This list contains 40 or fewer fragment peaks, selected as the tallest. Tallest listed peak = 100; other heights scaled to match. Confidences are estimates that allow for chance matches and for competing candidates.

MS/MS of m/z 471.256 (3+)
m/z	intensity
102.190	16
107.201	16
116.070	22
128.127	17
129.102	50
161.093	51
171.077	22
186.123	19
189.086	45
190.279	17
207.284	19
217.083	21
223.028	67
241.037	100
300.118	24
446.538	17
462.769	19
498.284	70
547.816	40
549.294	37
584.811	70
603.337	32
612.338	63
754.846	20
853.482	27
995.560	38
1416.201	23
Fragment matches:
y2-NH3++ 116.070
y1-H2O 129.102
a2 161.093
b2-H2O 171.077
internal GK 186.123
b2 189.086
internal SE 217.083
b3-H2O 300.118
y8++ 462.769
y9++ 498.284
y10++ 547.816
y11-H2O++ 603.337
y11++ 612.338
y7 853.482
y9 995.560
Possible identities:
- TSEVAAGKYRTTK - fairly confident
PTMs: none
Molecular formula: C60H102N18O21
Backbone bonds with an ion: 5 of 12
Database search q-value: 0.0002

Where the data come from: Species in the dataset: Leishmania tarentolae and Trypanosoma cruzi cruzi. Cryo-EM study of mitoribosomes purified from the kinetoplastid parasites Leishmania tarentolae and Trypanosoma cruzi. Proteomics of the purified mitoribosome samples identifies their protein composition. The two species are analysed separately, without a treatment comparison. Protease: trypsin. Which instrument? Q Exactive.